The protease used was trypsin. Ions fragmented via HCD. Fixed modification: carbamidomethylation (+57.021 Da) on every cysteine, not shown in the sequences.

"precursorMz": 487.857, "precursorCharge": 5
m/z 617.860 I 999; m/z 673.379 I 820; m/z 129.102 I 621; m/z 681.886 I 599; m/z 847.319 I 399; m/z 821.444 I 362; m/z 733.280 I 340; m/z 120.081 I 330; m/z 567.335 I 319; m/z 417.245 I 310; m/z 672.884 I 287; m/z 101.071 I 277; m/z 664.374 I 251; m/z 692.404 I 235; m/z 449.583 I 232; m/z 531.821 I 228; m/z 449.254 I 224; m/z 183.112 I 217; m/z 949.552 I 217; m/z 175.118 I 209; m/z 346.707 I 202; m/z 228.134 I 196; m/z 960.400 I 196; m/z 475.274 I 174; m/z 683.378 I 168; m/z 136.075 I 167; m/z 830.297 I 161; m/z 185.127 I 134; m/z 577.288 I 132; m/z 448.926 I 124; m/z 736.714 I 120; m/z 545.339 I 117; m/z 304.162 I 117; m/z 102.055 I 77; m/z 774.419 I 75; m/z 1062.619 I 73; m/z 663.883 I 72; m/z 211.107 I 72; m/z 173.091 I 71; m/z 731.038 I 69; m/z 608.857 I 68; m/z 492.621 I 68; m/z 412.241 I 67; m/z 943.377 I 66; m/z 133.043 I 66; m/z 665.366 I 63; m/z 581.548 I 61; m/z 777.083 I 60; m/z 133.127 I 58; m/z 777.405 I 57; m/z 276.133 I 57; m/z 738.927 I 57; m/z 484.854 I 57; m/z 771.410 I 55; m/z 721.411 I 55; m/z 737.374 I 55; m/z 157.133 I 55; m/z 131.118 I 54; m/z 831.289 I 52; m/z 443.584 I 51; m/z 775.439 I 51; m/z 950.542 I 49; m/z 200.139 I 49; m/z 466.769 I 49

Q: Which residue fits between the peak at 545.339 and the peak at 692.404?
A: The residue mass of phenylalanine (F) is 147.068, which matches the gap of 147.065.

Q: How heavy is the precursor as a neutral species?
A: 2434.249 Da; that is (m/z − 1.00728) times 5.

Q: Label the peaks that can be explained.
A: y1+ +R (175.118), y2+ +E (304.162), y3+ +L (417.245), y4+ +K (545.339), y5+ +F (692.404), y5++ (346.707), y6+ +E (821.444), y7+ +K (949.552), y7++ (475.274), y8+ +L (1062.619), y8++ (531.821), y9++ +A (567.335), y10++ +T (617.860), y10+++ (412.241), y11++ +Q (681.886), y12+++ +I (492.621), y17+++ (683.378), y18+++ +C (736.714), b2+ +LN (228.134), b8+ (960.400), y7-NH3++ (466.769), y10-H2O++ (608.857), y11-H2O++ (672.884), y11-NH3++ (673.379), b2-NH3+ (211.107), b8-NH3+ (943.377), a2+ (200.139), internal-AI-CO (157.133), internal-TA (173.091), internal-AI (185.127), immonium Q (101.071), immonium E (102.055), immonium F (120.081), immonium C(cam) (133.043)

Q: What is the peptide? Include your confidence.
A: LNCEKDEAIQTALKEFKLER
Certainty: 99%
Other contenders: none